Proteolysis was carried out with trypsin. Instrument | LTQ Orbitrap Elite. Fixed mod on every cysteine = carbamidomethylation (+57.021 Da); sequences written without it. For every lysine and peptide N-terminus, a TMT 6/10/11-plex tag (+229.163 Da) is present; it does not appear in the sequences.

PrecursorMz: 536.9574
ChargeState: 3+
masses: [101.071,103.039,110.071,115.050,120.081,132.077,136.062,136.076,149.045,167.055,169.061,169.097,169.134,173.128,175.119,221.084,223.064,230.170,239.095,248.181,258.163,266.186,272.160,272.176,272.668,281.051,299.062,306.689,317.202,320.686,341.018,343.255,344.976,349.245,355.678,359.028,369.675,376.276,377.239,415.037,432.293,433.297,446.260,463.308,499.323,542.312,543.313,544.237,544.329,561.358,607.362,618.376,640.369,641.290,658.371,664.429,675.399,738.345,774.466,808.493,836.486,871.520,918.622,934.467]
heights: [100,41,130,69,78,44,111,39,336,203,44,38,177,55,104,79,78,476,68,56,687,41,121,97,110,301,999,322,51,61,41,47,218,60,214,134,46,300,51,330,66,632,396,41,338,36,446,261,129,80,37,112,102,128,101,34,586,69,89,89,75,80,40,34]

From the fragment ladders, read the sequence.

Neutral mass 1607.850 Da (precursor m/z 536.9574, 3+).

From the C-terminus, the y series, with water plus one proton (19.018) as its origin:
y1 376.276: +357.258 = K(+229.16)
y2 433.297: +57.021 = G
y3 561.358: +128.061 = Q
y4 618.376: +57.018 = G
y5 675.399: +57.023 = G
y6 774.466: +99.067 = V
y7 871.520: +97.054 = P
Mass difference, last y ion to MH+: 737.34 = a stretch of undetermined residues

b series read N-terminus first; origin at a proton (1.007):
b1 377.239: +376.232 = F with the terminal +229.16
b2 544.237: +166.998 = S(+79.97)
b3 641.290: +97.053 = P
b4 738.345: +97.055 = P
b6 934.467: +196.122 = a gap (could be P + V, in either order)

We match the spectrum to FS[+79.9663]PPPVGGQGK, calculated mass 1607.848 Da.

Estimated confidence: 0.99
Peak identities: 376.276 y1 +K; 433.297 y2 +G; 561.358 y3 +Q; 618.376 y4 +G; 675.399 y5 +G; 774.466 y6 +V; 871.520 y7 +P; 377.239 b1 +F; 544.237 b2 +S[+79.9663]; 641.290 b3 +P; 738.345 b4 +P; 934.467 b6 +PV; 544.329 y3-17; 272.668 y3-17^2+; 658.371 y5-17; 446.260 b2-98; 543.313 b3-98; 640.369 b4-98; 836.486 b6-98; 349.245 a1; 101.071 imm(Q); 120.081 imm(F); 230.170 cleaved tag